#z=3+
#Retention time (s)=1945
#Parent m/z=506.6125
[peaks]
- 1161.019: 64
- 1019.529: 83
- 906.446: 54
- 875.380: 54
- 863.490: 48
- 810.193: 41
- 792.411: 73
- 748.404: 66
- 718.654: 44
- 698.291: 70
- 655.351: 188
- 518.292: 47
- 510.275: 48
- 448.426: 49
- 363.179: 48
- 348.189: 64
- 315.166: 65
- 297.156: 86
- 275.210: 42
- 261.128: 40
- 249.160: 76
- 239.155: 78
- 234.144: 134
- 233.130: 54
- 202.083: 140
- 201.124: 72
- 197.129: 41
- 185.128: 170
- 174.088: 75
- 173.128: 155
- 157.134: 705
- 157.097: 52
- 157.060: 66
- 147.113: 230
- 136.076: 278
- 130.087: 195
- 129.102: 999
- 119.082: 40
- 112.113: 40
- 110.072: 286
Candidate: ALNSILNHHAVNSK
Estimated probability: 99%
PTMs: none
Molecular formula: C65H108N22O20
Error: +3.1 ppm
Share of listed intensity explained: 75%
Cleavages seen: 9 of 13
From protein: Phosphoribosylformylglycinamidine synthase subunit PurL (purL, S5ZXG4)
Location: 621-634
Measured neutral mass: 1516.816 Da
Assigned peaks:
110.072,imm. H
129.102,y1-H2O+
130.087,y1-NH3+
147.113,y1+
157.134,a2+
173.128,internal SI-CO
174.088,internal NS-CO
185.128,b2+
201.124,internal SI
202.083,internal NS
234.144,y2+
297.156,internal LNS-H2O
315.166,internal LNS
348.189,y3+
510.275,y9++
518.292,y5+
655.351,y6+
792.411,y7+
906.446,y8+
1019.529,y9+

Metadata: Experimental condition: organism: Treponema pedis; material: cell pellet. The protein sample was treated with trypsin for digestion. Recorded on Q Exactive.